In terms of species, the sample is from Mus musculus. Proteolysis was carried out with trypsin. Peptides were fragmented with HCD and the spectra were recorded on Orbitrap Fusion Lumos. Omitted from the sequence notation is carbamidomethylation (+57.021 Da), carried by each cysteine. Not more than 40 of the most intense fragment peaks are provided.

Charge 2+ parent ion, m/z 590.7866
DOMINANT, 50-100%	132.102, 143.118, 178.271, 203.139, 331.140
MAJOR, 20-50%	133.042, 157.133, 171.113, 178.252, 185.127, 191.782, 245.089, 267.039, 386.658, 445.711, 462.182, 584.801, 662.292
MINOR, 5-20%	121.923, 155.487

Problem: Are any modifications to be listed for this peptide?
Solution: No, nothing to report.

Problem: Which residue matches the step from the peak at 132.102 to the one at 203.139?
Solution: The spacing comes out at 71.037. That corresponds to alanine (A), residue mass 71.037.

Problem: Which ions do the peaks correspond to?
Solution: 132.102 y1; 203.139 y2; 171.113 b2; 331.140 b3; 462.182 b4; 662.292 b6; 185.127 y2-H2O; 143.118 a2; 133.042 imm(C(cam))

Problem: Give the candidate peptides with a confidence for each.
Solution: AVCMLSNTTAI
Chance of being right: 0.99

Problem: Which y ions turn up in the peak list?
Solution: y1 and y2.

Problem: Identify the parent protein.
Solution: Tubulin alpha chain-like 3 (Tubal3, Q3UX10), residues 381 to 391; the same sequence is also encoded elsewhere (other genes: 8).

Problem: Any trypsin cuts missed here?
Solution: Zero missed sites.

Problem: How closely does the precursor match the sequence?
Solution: With a calculated m/z of 590.7887, the error comes to -3.5 ppm.